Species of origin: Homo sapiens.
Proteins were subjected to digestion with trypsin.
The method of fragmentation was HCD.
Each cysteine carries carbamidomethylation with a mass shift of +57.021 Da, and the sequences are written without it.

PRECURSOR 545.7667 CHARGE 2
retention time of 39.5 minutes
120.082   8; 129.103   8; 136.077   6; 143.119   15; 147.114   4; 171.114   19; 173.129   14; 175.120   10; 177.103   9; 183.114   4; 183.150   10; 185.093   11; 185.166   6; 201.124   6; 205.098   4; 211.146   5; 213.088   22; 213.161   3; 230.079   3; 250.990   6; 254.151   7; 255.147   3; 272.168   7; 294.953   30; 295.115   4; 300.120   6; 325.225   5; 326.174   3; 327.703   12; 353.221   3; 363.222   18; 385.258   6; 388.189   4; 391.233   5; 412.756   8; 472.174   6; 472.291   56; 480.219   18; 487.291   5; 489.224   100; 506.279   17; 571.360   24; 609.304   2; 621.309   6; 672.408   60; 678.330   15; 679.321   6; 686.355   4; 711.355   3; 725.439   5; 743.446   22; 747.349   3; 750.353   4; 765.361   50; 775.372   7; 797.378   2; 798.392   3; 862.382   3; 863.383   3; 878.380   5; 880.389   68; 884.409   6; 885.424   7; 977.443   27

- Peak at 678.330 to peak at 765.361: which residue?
  The difference is 87.031, which corresponds to serine (S), residue mass 87.032.

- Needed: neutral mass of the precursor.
  Result 1089.519 Da; calc: (m/z − 1.00728) × 2.

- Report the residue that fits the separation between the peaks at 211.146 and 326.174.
  Taking the difference yields 115.028, in agreement with aspartate (D), residue mass 115.027.

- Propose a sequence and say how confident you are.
  LPDSGDSMLR (prob. 0.99)

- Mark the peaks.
  489.224 y9^2; 880.389 y8; 765.361 y7; 977.443 y9; 213.088 int PD; 480.219 y9-H2O^2; 506.279 y4; 678.330 y6; 185.093 int PD-CO; 175.120 y1; 183.150 a2; 621.309 y5; 472.174 int PDSGD; 300.120 int PDS; 211.146 b2; 747.349 y7-H2O; 326.174 b3; 863.383 y8-H2O+i; 862.382 y8-H2O

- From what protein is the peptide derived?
  Centrosomal protein of 192 kDa (CEP192, Q8TEP8), residues 705 to 714.